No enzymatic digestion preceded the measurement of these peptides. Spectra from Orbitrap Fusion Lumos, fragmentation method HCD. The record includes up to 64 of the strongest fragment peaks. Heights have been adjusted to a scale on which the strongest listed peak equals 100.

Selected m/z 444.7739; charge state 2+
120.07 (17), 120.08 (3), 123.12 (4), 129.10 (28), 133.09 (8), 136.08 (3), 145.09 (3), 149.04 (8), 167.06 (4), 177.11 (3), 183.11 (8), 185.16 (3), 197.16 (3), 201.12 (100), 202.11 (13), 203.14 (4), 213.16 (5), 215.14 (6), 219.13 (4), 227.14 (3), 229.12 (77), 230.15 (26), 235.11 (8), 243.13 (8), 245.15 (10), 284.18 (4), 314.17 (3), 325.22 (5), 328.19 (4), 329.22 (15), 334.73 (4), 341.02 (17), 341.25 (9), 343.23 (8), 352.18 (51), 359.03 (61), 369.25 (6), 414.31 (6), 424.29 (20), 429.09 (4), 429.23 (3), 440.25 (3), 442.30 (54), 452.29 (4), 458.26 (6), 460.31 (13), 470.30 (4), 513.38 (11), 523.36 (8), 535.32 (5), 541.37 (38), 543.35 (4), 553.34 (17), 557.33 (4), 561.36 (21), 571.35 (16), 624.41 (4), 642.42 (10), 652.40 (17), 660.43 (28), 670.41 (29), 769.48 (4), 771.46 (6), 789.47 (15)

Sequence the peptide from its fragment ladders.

The precursor, m/z 444.7739 with charge state 2+, has neutral mass 887.533 Da.

y ions, from the C-terminus, starting at water plus a proton (19.018):
y1 120.07: +101.05 = T
y2 219.13: +99.06 = V
y4 460.31: +241.18 = tentatively K + L/I, order unknown
y5 561.36: +101.05 = T
y6 660.43: +99.07 = V
y7 789.47: +129.04 = E
End of the y ladder to MH+: 99.07 = V

b series, reading in from the N-terminus, initial value a proton (1.007):
b2 229.12: +228.11 = tentatively D + L/I, or E + V, or M + P, order unknown
b3 328.19: +99.07 = V
b4 429.23: +101.04 = T
b5 557.33: +128.10 = K
b6 670.41: +113.08 = L/I
b7 769.48: +99.07 = V
Spacing between the final b ion and MH+ minus water: 101.05 = T

The matched peptide reads VEVTKLVT and has a calculated mass of 887.533 Da. The mass differences alone cannot distinguish L from I.

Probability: 99%
Fragment annotation: y1 = 120.07; LV-CO internal = 185.16; a2 = 201.12; LV internal = 213.16; y2 = 219.13; b2 = 229.12; TK internal = 230.15; TKL-H2O internal = 325.22; b3 = 328.19; VTK internal = 329.22; KLV internal = 341.25; TKL internal = 343.23; b4 = 429.23; y4-H2O = 442.30; EVTK internal = 458.26; y4 = 460.31; y5-H2O = 543.35; b5 = 557.33; y5 = 561.36; y6-H2O = 642.42; b6-H2O = 652.40; y6 = 660.43; b6 = 670.41; b7 = 769.48; y7-H2O = 771.46; y7 = 789.47